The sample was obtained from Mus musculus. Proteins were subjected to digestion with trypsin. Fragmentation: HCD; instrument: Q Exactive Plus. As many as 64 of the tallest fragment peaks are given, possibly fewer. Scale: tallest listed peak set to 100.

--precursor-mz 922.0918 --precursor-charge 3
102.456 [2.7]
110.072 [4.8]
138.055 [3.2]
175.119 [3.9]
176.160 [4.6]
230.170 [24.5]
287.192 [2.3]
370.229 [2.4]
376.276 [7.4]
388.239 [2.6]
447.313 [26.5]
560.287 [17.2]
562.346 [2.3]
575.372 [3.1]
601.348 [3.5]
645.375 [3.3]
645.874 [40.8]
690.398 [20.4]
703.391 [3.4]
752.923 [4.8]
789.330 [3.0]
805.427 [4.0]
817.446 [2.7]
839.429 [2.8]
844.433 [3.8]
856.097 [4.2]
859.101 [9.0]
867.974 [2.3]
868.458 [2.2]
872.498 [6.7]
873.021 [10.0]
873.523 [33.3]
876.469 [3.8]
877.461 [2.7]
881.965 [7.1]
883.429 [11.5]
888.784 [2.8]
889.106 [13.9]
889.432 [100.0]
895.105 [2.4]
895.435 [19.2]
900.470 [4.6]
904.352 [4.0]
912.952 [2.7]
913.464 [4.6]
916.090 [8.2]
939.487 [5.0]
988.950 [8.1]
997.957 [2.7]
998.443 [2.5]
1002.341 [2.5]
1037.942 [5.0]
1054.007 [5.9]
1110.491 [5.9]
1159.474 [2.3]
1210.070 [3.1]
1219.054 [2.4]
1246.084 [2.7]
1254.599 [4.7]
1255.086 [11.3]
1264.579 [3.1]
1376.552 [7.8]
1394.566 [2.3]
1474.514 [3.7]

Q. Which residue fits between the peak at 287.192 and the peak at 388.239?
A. The match is threonine (T): gap 101.047, residue mass 101.048.

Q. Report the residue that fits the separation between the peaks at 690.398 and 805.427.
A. Observed 115.029, residue mass 115.027, matched to aspartate (D).

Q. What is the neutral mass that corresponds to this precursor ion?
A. 2763.254 Da, the result of (m/z minus 1.00728) times 3.

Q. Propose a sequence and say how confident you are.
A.
1) (+229.16)-GTGDC(+57.02)S(+79.97)DEEVDGK(+229.16)ADGADAK(+229.16)	99%

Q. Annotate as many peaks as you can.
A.
  230.17 whole tag
  287.19 b1
  370.23 b2-H2O
  376.28 y1
  388.24 b2
  447.31 y2
  560.29 b4
  562.35 y3
  601.35 int DGK(+229.16)A
  645.87 y9^2+
  690.40 y5
  703.39 y10^2+
  752.92 y11^2+
  805.43 y6
  817.45 y12^2+
  876.47 y7
  881.97 y13^2+
  889.43 precursor-H3PO4^3+
  916.09 precursor-H2O^3+
  939.49 y14^2+
  988.95 b15-H3PO4^2+
  1002.34 b7
  1037.94 b15^2+
  1054.01 y16-H3PO4^2+
  1110.49 b18-H3PO4^2+
  1159.47 b18^2+
  1376.55 b11-H3PO4
  1474.51 b11

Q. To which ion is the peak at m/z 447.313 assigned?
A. The ion y2 accounts for m/z 447.313: the last 2 residues (AK), charge 1+.